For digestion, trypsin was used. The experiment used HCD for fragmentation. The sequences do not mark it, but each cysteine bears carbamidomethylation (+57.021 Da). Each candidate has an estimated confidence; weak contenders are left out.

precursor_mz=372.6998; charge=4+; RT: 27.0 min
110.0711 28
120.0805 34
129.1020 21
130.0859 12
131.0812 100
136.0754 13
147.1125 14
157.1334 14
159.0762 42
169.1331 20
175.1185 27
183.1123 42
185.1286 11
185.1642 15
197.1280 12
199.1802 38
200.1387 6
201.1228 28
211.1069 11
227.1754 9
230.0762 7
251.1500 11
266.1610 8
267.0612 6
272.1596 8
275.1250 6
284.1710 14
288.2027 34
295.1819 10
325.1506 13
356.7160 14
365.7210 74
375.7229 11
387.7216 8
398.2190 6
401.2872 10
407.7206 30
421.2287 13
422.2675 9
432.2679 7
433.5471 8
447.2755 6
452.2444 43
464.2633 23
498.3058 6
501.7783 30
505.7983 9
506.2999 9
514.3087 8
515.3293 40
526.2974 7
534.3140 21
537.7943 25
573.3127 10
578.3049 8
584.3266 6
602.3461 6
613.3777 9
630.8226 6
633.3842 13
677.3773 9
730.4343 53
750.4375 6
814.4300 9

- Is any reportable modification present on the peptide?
  Yes, list oxidation on M9.

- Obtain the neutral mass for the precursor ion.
  Taking the proton mass 1.00728 off the m/z and then multiplying by 4 gives 1486.770 Da.

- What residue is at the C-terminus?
  K (lysine).

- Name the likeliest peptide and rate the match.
  - INDAFLHVM[+15.9949]QRK, 99%

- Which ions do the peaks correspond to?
  147.1125 y1 | 578.3049 y4 | 677.3773 y5 | 814.4300 y6 | 407.7206 y6(2+) | 464.2633 y7(2+) | 537.7943 y8(2+) | 573.3127 y9(2+) | 630.8226 y10(2+) | 129.1020 y1-18 | 130.0859 y1-17 | 514.3087 y4-64 | 613.3777 y5-64 | 750.4375 y6-64 | 375.7229 y6-64(2+) | 505.7983 y8-64(2+) | 211.1069 b2-17 | 325.1506 b3-18 | 200.1387 a2 | 398.2190 int(FLH) | 110.0711 H immonium | 120.0805 F immonium | 506.2999 y8-64(2+) iso1

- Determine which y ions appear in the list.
  y1, y4, y5, y6, y7, y8, y9 and y10.

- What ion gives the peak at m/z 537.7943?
  Identity of m/z 537.7943: y8(2+) - the last 8 residues (FLHVMQRK), charge 2+.

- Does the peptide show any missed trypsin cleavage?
  Yes; the enzyme missed 1, after R11.

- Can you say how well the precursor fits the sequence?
  The mass error is -0.9 ppm, as the calculated m/z is 372.7001.